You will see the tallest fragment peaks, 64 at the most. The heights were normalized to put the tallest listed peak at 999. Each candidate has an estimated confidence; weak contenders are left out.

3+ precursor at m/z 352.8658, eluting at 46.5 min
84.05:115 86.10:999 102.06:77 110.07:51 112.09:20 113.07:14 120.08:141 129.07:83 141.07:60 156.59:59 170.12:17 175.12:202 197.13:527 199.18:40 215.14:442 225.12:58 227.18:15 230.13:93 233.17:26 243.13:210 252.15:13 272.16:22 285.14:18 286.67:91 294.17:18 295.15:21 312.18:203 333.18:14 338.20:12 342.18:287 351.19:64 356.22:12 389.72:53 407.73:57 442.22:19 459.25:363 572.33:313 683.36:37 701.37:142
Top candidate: ELLEIFHR [almost certain]
PTMs: none | Mass error: -0.8 ppm | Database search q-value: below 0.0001 | Protein: Branched-chain-amino-acid aminotransferase (ilvE, Q0RDJ5) | Protein's organism: Frankia alni
Fragment assignments:
84.05 115 immonium E-H2O
86.10 999 immonium L/I
102.06 77 a1
110.07 51 immonium H
112.09 20 immonium R-NH3
113.07 14 unknown
120.08 141 immonium F
129.07 83 unknown
141.07 60 unknown
156.59 59 y2++
170.12 17 unknown
175.12 202 y1
197.13 527 unknown
199.18 40 int. LL-CO
215.14 442 a2
225.12 58 b2-H2O
227.18 15 int. LL
230.13 93 y3++
233.17 26 unknown
243.13 210 b2
252.15 13 unknown
272.16 22 y6+++
285.14 18 int. FH
286.67 91 y4++
294.17 18 y2-H2O
295.15 21 y2-NH3
312.18 203 y2
333.18 14 unknown
338.20 12 b3-H2O
342.18 287 y5-H2O++
351.19 64 y5++
356.22 12 b3
389.72 53 unknown
407.73 57 y6++
442.22 19 y3-NH3
459.25 363 y3
572.33 313 y4
683.36 37 y5-H2O
701.37 142 y5

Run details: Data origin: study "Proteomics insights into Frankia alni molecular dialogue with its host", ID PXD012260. The sample analysed here came from Frankia alni ACN14a. Sample details: strain: ACN14a. The proteins were cleaved with trypsin. These spectra were measured on Q Exactive.